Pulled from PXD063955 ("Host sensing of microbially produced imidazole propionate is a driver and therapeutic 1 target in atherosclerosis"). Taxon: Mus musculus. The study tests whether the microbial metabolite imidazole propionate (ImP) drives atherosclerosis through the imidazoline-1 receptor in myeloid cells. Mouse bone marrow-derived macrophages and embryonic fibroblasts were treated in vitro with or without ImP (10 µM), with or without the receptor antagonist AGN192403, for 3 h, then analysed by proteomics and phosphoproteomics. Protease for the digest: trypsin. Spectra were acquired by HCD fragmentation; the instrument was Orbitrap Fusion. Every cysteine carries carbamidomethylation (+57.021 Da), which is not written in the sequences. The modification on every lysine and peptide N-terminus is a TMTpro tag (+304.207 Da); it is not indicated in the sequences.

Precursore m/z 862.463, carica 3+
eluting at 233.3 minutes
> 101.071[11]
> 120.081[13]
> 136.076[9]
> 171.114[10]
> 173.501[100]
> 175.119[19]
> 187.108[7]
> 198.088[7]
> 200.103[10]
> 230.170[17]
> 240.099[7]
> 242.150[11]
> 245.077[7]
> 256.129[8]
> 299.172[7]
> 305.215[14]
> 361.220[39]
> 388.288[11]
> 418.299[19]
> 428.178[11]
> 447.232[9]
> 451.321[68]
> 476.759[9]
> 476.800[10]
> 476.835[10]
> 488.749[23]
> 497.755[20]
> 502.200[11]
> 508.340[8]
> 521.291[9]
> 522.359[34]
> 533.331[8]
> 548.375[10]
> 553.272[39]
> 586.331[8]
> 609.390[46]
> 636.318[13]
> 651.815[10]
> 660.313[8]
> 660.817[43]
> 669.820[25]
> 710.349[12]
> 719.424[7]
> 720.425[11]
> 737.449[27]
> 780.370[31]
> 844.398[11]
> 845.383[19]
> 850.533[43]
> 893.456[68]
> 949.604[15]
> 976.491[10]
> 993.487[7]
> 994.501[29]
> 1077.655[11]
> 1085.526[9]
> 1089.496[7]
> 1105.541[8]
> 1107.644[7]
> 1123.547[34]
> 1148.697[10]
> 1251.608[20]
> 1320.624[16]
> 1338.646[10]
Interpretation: TDDSGLTEQSVAQVLQSAK
Confidence: 90%
Theoretical neutral mass: 2584.3841 Da
Explained intensity: 49%
Protein: Coatomer subunit zeta-2 (Copz2, Q9JHH9)
Location: 178-196
Taxon: Mus musculus
Precursor neutral mass: 2584.367 Da
Residues whose order the peaks leave open: T1-D2, S4-G5
Peak assignments:
> 101.071[11] Imm-Q
> 120.081[13] unassigned
> 136.076[9] unassigned
> 171.114[10] int. GL
> 173.501[100] unassigned
> 175.119[19] unassigned
> 187.108[7] int. SV
> 198.088[7] unassigned
> 200.103[10] int. AQ
> 230.170[17] unassigned
> 240.099[7] unassigned
> 242.150[11] int. LQ
> 245.077[7] unassigned
> 256.129[8] unassigned
> 299.172[7] int. VAQ
> 305.215[14] whole tag
> 361.220[39] unassigned
> 388.288[11] unassigned
> 418.299[19] unassigned
> 428.178[11] unassigned
> 447.232[9] unassigned
> 451.321[68] y1
> 476.759[9] unassigned
> 476.800[10] unassigned
> 476.835[10] unassigned
> 488.749[23] unassigned
> 497.755[20] unassigned
> 502.200[11] unassigned
> 508.340[8] unassigned
> 521.291[9] b2
> 522.359[34] y2
> 533.331[8] unassigned
> 548.375[10] unassigned
> 553.272[39] unassigned
> 586.331[8] unassigned
> 609.390[46] y3
> 636.318[13] b3
> 651.815[10] unassigned
> 660.313[8] unassigned
> 660.817[43] unassigned
> 669.820[25] unassigned
> 710.349[12] unassigned
> 719.424[7] unassigned
> 720.425[11] y4-NH3
> 737.449[27] y4
> 780.370[31] b5
> 844.398[11] unassigned
> 845.383[19] unassigned
> 850.533[43] y5
> 893.456[68] b6
> 949.604[15] y6
> 976.491[10] b7-H2O
> 993.487[7] unassigned
> 994.501[29] b7
> 1077.655[11] y7
> 1085.526[9] unassigned
> 1089.496[7] unassigned
> 1105.541[8] b8-H2O
> 1107.644[7] unassigned
> 1123.547[34] b8
> 1148.697[10] y8
> 1251.608[20] b9
> 1320.624[16] b10-H2O
> 1338.646[10] b10